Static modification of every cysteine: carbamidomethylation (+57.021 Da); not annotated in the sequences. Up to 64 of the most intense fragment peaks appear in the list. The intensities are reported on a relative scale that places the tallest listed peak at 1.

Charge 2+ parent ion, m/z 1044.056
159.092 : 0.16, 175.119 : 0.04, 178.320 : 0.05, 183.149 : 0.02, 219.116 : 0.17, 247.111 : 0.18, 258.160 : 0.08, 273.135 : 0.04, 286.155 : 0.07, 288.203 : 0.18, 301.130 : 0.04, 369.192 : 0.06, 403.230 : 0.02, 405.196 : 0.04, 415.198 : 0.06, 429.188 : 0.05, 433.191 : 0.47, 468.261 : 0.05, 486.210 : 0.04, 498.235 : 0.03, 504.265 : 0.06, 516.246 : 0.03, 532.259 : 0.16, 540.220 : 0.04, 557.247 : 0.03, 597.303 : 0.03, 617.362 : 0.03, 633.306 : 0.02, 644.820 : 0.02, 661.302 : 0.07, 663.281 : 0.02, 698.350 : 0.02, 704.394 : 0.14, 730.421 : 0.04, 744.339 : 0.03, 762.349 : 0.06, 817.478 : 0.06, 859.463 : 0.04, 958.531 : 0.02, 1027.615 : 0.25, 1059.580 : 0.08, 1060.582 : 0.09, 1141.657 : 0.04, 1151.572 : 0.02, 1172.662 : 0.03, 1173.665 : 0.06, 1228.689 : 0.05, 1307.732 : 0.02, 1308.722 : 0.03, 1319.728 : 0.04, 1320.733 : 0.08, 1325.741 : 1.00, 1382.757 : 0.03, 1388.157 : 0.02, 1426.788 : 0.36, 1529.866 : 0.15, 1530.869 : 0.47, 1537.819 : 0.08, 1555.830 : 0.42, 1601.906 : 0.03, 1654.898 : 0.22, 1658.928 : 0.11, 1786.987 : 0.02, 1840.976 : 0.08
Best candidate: M[Oxidation]VWVETPSNPLLSLTDLR
Assignment confidence: 90%
Mods: oxidation on M1; Molecular formula: C93H151N23O29S; Monoisotopic mass: 2086.0769 Da; Intensity explained: 74%; Cleavages seen: 14 of 17; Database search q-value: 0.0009; Order not fixed by the main ion series: M1-V2, P10-L11, L14-T15
Ion assignments: 175.119 is y1+, 288.203 is y2+, 403.230 is y3+, 617.362 is y5+, 704.394 is y6+, 817.478 is y7+, 1027.615 is y9+, 1141.657 is y10+, 1228.689 is y11+, 1325.741 is y12+, 1426.788 is y13+, 1555.830 is y14+, 1654.898 is y15+, 1840.976 is y16+, 247.111 is b2+, 433.191 is b3+, 532.259 is b4+, 661.302 is b5+, 762.349 is b6+, 1307.732 is y12-H2O+, 1308.722 is y12-NH3+, 1537.819 is y14-H2O+, 369.192 is b3-CH4SO+, 468.261 is b4-CH4SO+, 597.303 is b5-CH4SO+, 698.350 is b6-CH4SO+, 744.339 is b6-H2O+, 219.116 is a2+, 405.196 is a3+, 504.265 is a4+, 633.306 is a5+, 258.160 is internal-VW-CO, 286.155 is internal-VW, 415.198 is internal-WVE, 516.246 is internal-WVET, 159.092 is imm(W)

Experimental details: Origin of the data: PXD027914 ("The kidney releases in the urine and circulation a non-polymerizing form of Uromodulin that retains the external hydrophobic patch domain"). The sample: organism: Homo sapiens; method: Orbitrap Fusion Lumos, trypsin digest, EThcD. Enzymatic digestion was performed using trypsin. Fragmentation | HCD.